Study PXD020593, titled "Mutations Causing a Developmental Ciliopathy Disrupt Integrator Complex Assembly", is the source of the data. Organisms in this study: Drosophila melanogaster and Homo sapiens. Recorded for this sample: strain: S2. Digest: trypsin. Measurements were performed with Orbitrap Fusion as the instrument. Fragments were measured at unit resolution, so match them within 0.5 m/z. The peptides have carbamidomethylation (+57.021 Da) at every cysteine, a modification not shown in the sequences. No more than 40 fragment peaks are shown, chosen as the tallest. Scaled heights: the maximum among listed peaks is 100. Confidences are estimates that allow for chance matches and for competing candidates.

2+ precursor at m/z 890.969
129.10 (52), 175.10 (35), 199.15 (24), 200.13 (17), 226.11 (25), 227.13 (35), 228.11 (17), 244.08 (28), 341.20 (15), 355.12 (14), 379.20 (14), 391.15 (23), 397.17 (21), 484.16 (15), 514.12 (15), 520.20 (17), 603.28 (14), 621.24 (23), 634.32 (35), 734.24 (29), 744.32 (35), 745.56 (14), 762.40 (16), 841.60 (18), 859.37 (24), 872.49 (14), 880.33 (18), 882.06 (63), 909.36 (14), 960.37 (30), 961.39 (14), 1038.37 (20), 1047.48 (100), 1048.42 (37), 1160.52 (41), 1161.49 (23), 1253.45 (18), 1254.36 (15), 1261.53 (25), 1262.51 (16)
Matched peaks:
y1 +R: 175.10
y4 +LLL: 514.12
y6 +TE: 744.32
y7 +D: 859.37
y8 +T: 960.37
y9 +S: 1047.48
y10 +L: 1160.52
y11 +T: 1261.53
b2 +KD: 244.08
b3 +F: 391.15
b4 +E: 520.20
b5 +T: 621.24
b6 +L: 734.24
b11^2: 634.32
b2-H2O: 226.11
b2-NH3: 227.13
b5-H2O: 603.28
prec-H2O^2: 882.06
y8 iso1: 961.39
y9 iso1: 1048.42
y10 iso1: 1161.49
y11 iso1: 1262.51
Peptide: KDFETLSTDTELLLR
Match confidence: 0.99
Modifications: none
Elemental formula: C78H129N19O28
Share of listed intensity explained: 67%
Protein match: Integrator complex subunit 1 (IntS1, Q9W1C5)
Species: Drosophila melanogaster
Order not shown by the fragments: K1-D2, T10-E11